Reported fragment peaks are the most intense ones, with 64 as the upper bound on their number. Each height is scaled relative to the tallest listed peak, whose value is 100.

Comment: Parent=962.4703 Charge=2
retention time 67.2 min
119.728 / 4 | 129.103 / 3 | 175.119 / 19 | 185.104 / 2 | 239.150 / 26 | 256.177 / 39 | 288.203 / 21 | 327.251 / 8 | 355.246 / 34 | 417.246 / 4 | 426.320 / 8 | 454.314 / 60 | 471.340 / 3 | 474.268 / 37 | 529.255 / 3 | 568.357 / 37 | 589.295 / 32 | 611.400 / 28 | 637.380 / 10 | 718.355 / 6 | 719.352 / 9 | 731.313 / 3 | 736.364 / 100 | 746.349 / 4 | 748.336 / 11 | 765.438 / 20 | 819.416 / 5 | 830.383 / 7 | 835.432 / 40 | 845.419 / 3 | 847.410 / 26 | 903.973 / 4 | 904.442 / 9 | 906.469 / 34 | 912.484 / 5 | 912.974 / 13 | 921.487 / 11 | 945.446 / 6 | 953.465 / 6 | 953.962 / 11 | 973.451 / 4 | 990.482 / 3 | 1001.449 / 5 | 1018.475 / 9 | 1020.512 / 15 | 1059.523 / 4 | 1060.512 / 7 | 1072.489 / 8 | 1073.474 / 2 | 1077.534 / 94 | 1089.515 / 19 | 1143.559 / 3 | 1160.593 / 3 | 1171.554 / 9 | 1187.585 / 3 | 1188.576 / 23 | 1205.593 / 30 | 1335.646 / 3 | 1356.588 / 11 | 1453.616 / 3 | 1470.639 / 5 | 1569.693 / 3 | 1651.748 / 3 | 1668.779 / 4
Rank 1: VRVVNC(triox)QGNAVFDGELR [0.90]
Mods: trioxidation on C6; Explained intensity: 85%; Measured neutral mass: 1922.926 Da
Fragment assignments:
175.119 y1
239.150 b2-NH3
256.177 b2
288.203 y2
327.251 a3
355.246 b3
417.246 y3
426.320 a4
454.314 b4
474.268 y4
568.357 b5
589.295 y5
718.355 y6-H2O
719.352 b6
736.364 y6
819.416 a7
830.383 b7-NH3
835.432 y7
847.410 b7
906.469 y8
953.465 parent-H2O++
953.962 parent-NH3++
990.482 a9
1001.449 b9-NH3
1018.475 b9
1020.512 y9
1059.523 y10-H2O
1060.512 y10-NH3
1072.489 b10-NH3
1077.534 y10
1089.515 b10
1160.593 a11
1171.554 b11-NH3
1187.585 y11-H2O
1188.576 b11
1205.593 y11
1335.646 b12
1356.588 y12
1453.616 y13-NH3
1470.639 y13
1569.693 y14
1651.748 y15-NH3
1668.779 y15

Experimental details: Recorded for this sample: material: tempeh; extract: SDS lysate, S-Trap tryptic peptides. The digest was prepared with trypsin. How were the spectra acquired? On Orbitrap Exploris 480, using HCD.